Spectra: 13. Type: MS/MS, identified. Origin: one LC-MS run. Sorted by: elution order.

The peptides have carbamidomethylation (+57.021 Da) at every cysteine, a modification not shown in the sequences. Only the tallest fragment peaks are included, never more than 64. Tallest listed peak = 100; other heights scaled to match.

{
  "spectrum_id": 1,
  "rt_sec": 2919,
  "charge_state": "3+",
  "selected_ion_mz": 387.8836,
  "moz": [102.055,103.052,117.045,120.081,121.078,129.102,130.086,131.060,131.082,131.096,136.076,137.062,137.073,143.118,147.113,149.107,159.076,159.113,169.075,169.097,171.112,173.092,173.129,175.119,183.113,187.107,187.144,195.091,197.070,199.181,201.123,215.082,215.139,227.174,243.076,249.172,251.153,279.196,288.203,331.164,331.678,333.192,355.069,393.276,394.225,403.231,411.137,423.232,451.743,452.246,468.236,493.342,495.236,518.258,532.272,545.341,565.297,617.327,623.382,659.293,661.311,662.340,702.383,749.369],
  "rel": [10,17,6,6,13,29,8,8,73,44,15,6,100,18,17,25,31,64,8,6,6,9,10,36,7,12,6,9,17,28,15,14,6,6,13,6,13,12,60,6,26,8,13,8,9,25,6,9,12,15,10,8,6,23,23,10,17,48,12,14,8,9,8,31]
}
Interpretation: IISVDEETKK
ID confidence: 0.90
Lower-ranked matches: nothing close
Chemical formula: C50H88N12O19 | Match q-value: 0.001 | Measured neutral mass: 1160.629 Da
Peaks accounted for: 102.055 -> immonium E, 129.102 -> y1-H2O+, 130.086 -> y1-NH3+, 147.113 -> y1+, 199.181 -> a2+, 227.174 -> b2+, 468.236 -> y8++, 749.369 -> y6+

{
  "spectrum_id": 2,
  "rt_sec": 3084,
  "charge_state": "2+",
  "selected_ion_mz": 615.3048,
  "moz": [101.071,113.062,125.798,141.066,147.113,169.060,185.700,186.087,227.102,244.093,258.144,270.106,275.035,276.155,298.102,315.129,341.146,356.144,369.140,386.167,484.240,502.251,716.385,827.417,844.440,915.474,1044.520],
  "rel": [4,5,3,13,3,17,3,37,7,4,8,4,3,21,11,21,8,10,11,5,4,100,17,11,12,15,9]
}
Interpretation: ANEAQTIPEEK
ID confidence: 0.99
Lower-ranked matches: nothing close
Chemical formula: C51H84N14O21 | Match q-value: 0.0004 | Measured neutral mass: 1228.595 Da
Peaks accounted for: 101.071 -> immonium Q, 147.113 -> y1+, 169.060 -> b2-NH3+, 186.087 -> b2+, 227.102 -> internal-PE, 244.093 -> internal-NE, 258.144 -> y2-H2O+, 276.155 -> y2+, 298.102 -> b3-NH3+, 315.129 -> b3+, 356.144 -> internal-PEE, 369.140 -> b4-NH3+, 386.167 -> b4+, 484.240 -> y4-H2O+, 502.251 -> y4+, 716.385 -> y6+, 827.417 -> y7-NH3+, 844.440 -> y7+, 915.474 -> y8+, 1044.520 -> y9+

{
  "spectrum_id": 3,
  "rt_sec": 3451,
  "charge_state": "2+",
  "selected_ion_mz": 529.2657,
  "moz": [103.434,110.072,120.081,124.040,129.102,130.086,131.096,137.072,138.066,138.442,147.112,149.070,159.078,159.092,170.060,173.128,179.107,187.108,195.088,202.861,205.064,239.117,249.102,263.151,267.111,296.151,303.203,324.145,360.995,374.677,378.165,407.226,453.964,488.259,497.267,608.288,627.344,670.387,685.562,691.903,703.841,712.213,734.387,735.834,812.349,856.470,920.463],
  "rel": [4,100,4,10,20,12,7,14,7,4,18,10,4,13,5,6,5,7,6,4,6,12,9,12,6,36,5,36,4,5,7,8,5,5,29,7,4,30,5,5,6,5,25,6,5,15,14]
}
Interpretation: HWGGGIM[Oxidation]GVK
ID confidence: 0.99
Lower-ranked matches: nothing close
Chemical formula: C47H72N14O12S | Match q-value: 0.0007 | Measured neutral mass: 1056.517 Da
Peaks accounted for: 110.072 -> immonium H, 129.102 -> y1-H2O+, 130.086 -> y1-NH3+, 147.112 -> y1+, 159.092 -> immonium W, 205.064 -> internal-M[Oxidation]G, 296.151 -> a2+, 303.203 -> y3+, 324.145 -> b2+, 378.165 -> b7++, 497.267 -> p-CH4SO++, 608.288 -> b6+, 670.387 -> y8-CH4SO+, 734.387 -> y8+, 812.349 -> b8+, 856.470 -> y9-CH4SO+, 920.463 -> y9+

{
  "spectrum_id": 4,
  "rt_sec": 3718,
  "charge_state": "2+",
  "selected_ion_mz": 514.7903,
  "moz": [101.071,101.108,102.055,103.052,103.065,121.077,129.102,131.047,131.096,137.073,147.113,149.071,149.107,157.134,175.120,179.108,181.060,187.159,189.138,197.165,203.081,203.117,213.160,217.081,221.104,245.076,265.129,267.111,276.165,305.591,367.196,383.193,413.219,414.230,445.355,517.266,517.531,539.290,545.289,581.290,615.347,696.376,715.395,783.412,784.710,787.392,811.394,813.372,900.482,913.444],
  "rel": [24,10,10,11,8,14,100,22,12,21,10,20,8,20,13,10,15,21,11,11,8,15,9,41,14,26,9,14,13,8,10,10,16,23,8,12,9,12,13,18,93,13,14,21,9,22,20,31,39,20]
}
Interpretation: KLGDPLETR
ID confidence: 0.99
Lower-ranked matches: nothing close
Chemical formula: C44H77N13O15 | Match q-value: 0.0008 | Measured neutral mass: 1027.566 Da
Peaks accounted for: 101.108 -> a1+, 102.055 -> immonium E, 175.120 -> y1+, 276.165 -> y2+, 383.193 -> internal-LGDP, 414.230 -> b4+, 615.347 -> y5+, 787.392 -> y7+, 900.482 -> y8+

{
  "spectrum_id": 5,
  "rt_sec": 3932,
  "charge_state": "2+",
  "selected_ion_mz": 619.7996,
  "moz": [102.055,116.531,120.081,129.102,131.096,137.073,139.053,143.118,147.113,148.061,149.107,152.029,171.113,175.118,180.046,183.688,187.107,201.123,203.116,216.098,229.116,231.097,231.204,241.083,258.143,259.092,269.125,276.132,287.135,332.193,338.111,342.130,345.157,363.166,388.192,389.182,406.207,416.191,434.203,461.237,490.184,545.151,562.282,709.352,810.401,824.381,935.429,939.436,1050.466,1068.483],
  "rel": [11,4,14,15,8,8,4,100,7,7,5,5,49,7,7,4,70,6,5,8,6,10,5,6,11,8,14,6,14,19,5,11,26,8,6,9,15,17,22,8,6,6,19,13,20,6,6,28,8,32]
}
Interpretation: AVEETFTEGQK
ID confidence: 0.99
Lower-ranked matches: nothing close
Chemical formula: C53H83N13O21 | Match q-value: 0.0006 | Measured neutral mass: 1237.585 Da
Peaks accounted for: 102.055 -> immonium E, 120.081 -> immonium F, 129.102 -> y1-H2O+, 143.118 -> a2+, 147.113 -> y1+, 171.113 -> b2+, 201.123 -> internal-VE-CO, 229.116 -> internal-VE, 231.097 -> internal-ET, 241.083 -> internal-EE-H2O, 258.143 -> y2-NH3+, 259.092 -> internal-EE, 332.193 -> y3+, 461.237 -> y4+, 562.282 -> y5+, 709.352 -> y6+, 810.401 -> y7+, 939.436 -> y8+, 1050.466 -> y9-H2O+, 1068.483 -> y9+

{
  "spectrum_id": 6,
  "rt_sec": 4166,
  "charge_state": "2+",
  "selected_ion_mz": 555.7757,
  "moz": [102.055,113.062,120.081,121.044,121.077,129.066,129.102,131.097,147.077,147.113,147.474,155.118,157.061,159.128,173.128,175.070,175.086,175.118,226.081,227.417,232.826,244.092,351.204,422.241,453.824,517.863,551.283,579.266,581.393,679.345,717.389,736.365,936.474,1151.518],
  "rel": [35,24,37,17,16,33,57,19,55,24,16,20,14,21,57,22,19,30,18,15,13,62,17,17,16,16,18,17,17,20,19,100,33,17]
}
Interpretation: SSSLGQEAGFK
ID confidence: 0.99
Lower-ranked matches: nothing close
Chemical formula: C47H75N13O18 | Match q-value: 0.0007 | Measured neutral mass: 1109.537 Da
Peaks accounted for: 102.055 -> immonium E, 120.081 -> immonium F, 129.066 -> internal-AG, 129.102 -> y1-H2O+, 147.077 -> a2+, 147.113 -> y1+, 157.061 -> b2-H2O+, 175.070 -> b2+, 244.092 -> b3-H2O+, 351.204 -> y3+, 422.241 -> y4+, 551.283 -> y5+, 679.345 -> y6+, 736.365 -> y7+, 936.474 -> y9+

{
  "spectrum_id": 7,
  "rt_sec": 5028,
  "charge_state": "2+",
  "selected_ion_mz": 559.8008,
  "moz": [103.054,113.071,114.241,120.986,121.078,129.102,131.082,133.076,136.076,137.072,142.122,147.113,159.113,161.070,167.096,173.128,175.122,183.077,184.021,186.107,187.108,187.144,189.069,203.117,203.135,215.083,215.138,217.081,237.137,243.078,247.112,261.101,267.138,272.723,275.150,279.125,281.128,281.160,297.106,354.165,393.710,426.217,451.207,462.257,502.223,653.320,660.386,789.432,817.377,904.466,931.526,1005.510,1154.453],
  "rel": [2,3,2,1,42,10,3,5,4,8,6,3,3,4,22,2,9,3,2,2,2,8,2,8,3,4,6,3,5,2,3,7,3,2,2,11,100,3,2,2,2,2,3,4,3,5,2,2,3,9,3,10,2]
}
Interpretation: ITDEVVSEVK
ID confidence: 0.90
Lower-ranked matches: nothing close
Chemical formula: C48H83N11O19 | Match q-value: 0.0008 | Measured neutral mass: 1117.587 Da
Peaks accounted for: 129.102 -> y1-H2O+, 147.113 -> y1+, 187.144 -> a2+, 215.138 -> b2+, 281.160 -> y5++, 462.257 -> y4+, 660.386 -> y6+, 789.432 -> y7+, 904.466 -> y8+, 1005.510 -> y9+

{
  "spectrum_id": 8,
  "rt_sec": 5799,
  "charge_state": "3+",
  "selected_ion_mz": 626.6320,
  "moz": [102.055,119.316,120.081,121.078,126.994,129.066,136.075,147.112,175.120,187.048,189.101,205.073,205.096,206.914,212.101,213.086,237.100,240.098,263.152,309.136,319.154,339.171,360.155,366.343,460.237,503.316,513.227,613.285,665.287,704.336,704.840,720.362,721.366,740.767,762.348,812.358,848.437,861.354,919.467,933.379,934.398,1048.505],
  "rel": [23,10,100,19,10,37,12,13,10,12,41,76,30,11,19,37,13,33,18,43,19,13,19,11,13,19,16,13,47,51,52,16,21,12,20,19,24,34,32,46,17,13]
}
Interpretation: QQVDPDFEASEEKLDK
ID confidence: 0.90
Lower-ranked matches: nothing close
Chemical formula: C80H124N20O32 | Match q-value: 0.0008 | Measured neutral mass: 1876.874 Da
Peaks accounted for: 102.055 -> immonium E, 120.081 -> immonium F, 147.112 -> y1+, 240.098 -> b2-NH3+, 360.155 -> internal-PDF, 460.237 -> y8++, 503.316 -> y4+, 665.287 -> b6-H2O+, 704.336 -> y12++, 704.840 -> y12++ 13C, 812.358 -> b7-H2O+, 848.437 -> y7+, 919.467 -> y8+, 1048.505 -> y9+

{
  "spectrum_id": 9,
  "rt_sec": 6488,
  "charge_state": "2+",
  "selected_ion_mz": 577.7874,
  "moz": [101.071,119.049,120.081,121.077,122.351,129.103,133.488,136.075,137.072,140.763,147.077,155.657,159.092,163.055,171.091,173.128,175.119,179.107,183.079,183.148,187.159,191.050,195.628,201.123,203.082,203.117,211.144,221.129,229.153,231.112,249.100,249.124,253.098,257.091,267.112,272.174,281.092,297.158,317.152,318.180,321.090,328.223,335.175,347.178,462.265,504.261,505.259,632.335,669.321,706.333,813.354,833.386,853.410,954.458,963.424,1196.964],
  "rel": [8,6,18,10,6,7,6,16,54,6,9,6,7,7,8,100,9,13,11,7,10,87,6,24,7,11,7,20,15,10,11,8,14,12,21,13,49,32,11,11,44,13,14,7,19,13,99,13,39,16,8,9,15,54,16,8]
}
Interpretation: TVTFEDLSSR
ID confidence: 0.99
Lower-ranked matches: nothing close
Chemical formula: C49H79N13O19 | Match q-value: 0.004 | Measured neutral mass: 1153.560 Da
Peaks accounted for: 120.081 -> immonium F, 173.128 -> a2+, 175.119 -> y1+, 201.123 -> b2+, 462.265 -> y4+, 706.333 -> y6+, 853.410 -> y7+, 954.458 -> y8+

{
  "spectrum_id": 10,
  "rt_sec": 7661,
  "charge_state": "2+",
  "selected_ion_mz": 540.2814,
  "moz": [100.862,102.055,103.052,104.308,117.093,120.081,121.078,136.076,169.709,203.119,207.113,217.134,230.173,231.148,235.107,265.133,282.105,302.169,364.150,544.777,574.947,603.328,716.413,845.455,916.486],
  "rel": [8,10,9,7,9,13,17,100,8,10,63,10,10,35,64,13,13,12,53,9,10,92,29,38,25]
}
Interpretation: YAELPLMSR
ID confidence: 0.99
Lower-ranked matches: nothing close
Chemical formula: C48H78N12O14S | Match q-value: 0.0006 | Measured neutral mass: 1078.548 Da
Peaks accounted for: 102.055 -> immonium E, 136.076 -> immonium Y, 207.113 -> a2+, 235.107 -> b2+, 302.169 -> y5++, 364.150 -> b3+, 603.328 -> y5+, 716.413 -> y6+, 845.455 -> y7+, 916.486 -> y8+

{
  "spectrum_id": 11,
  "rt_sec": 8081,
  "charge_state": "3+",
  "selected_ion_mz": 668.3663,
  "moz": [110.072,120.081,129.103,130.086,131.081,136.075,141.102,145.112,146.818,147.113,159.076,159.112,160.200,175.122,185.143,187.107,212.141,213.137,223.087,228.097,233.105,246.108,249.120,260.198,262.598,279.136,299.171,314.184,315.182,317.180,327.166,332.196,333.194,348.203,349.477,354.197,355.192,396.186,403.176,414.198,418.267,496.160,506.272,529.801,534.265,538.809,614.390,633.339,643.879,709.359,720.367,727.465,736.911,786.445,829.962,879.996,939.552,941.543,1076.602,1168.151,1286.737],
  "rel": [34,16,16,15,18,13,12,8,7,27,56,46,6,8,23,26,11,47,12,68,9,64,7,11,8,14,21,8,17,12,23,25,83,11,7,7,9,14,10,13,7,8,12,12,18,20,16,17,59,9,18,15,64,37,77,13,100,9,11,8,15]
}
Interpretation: TGSVSVGEPLHPDLPVGTIK
ID confidence: 0.99
Lower-ranked matches: nothing close
Chemical formula: C89H147N23O29 | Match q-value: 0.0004 | Measured neutral mass: 2002.077 Da
Peaks accounted for: 110.072 -> immonium H, 129.103 -> y1-H2O+, 130.086 -> y1-NH3+, 131.081 -> a2+, 147.113 -> y1+, 159.076 -> b2+, 159.112 -> internal-SV-CO, 187.107 -> internal-SV, 228.097 -> b3-H2O+, 246.108 -> b3+, 260.198 -> y2+, 327.166 -> b4-H2O+, 348.203 -> internal-PLH, 414.198 -> b5-H2O+, 418.267 -> y4+, 529.801 -> y10-H2O++, 538.809 -> y10++, 614.390 -> y6+, 643.879 -> y12++, 727.465 -> y7+, 736.911 -> y14++, 786.445 -> y15++, 829.962 -> y16++, 939.552 -> y9+, 1076.602 -> y10+, 1286.737 -> y12+

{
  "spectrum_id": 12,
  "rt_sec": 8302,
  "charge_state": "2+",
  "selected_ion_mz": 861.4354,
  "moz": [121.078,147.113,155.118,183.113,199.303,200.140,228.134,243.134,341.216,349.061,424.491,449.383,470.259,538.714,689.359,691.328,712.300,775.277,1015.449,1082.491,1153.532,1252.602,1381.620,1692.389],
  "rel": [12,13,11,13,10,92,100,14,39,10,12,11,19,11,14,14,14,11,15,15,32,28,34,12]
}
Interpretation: NLIEVAEQEYEKEK
ID confidence: 0.90
Lower-ranked matches: nothing close
Chemical formula: C75H120N18O28 | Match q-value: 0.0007 | Measured neutral mass: 1720.856 Da
Peaks accounted for: 147.113 -> y1+, 200.140 -> a2+, 228.134 -> b2+, 243.134 -> internal-IE, 341.216 -> b3+, 470.259 -> b4+, 691.328 -> y11++, 1082.491 -> y8+, 1153.532 -> y9+, 1252.602 -> y10+

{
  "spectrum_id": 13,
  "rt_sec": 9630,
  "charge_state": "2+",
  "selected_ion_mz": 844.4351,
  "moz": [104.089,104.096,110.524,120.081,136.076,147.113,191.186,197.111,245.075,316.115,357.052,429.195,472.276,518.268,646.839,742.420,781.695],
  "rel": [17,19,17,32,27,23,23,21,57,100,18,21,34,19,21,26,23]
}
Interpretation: DEALFQELAQAPVEK
ID confidence: 0.90
Lower-ranked matches: nothing close
Chemical formula: C75H118N18O26 | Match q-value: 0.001 | Measured neutral mass: 1686.856 Da
Peaks accounted for: 120.081 -> immonium F, 147.113 -> y1+, 245.075 -> b2+, 316.115 -> b3+, 429.195 -> b4+, 472.276 -> y4+, 742.420 -> y7+

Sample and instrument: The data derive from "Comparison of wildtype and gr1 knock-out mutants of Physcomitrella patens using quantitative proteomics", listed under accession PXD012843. The sample comes from Physcomitrium patens. enzyme=trypsin. Tandem mass spectra were obtained on Q Exactive by means of HCD fragmentation.